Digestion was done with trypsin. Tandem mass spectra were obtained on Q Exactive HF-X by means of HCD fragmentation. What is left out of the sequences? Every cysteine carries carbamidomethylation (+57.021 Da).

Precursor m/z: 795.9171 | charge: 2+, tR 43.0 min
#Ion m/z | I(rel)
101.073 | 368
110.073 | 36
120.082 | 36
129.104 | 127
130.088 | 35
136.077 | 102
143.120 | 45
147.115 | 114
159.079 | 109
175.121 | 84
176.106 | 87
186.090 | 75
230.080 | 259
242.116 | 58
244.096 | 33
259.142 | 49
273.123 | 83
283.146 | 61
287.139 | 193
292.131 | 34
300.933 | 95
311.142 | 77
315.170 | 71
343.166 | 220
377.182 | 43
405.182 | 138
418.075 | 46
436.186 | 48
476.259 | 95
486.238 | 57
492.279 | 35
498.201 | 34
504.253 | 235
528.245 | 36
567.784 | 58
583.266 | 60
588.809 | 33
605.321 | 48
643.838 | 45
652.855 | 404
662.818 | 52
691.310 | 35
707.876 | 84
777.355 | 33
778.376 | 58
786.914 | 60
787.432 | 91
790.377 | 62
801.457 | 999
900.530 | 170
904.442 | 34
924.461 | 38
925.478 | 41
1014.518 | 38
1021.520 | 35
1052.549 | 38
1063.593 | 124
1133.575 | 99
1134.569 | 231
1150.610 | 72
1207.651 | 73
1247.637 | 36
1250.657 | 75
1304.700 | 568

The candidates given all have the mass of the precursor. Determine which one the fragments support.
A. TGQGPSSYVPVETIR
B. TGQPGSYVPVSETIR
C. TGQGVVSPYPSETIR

B, that is, TGQPGSYVPVSETIR. Matching b and y ions: 8 for A, 13 for B and 6 for C.

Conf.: very strong, 99%
Assignments:
m/z 101.073: imm(Q)
m/z 136.077: imm(Y)
m/z 159.079: b2+
m/z 175.121: y1+
m/z 186.090: internal GQ
m/z 242.116: internal PGS
m/z 259.142: a3+
m/z 287.139: b3+
m/z 405.182: internal PGSY
m/z 504.253: internal PGSYV
m/z 528.245: b6+
m/z 643.838: y12-H2O++
m/z 652.855: y12++
m/z 691.310: b7+
m/z 707.876: y13-H2O++
m/z 786.914: precursor-H2O++
m/z 790.377: b8+
m/z 801.457: y7+
m/z 900.530: y8+
m/z 1063.593: y9+
m/z 1150.610: y10+
m/z 1207.651: y11+
m/z 1304.700: y12+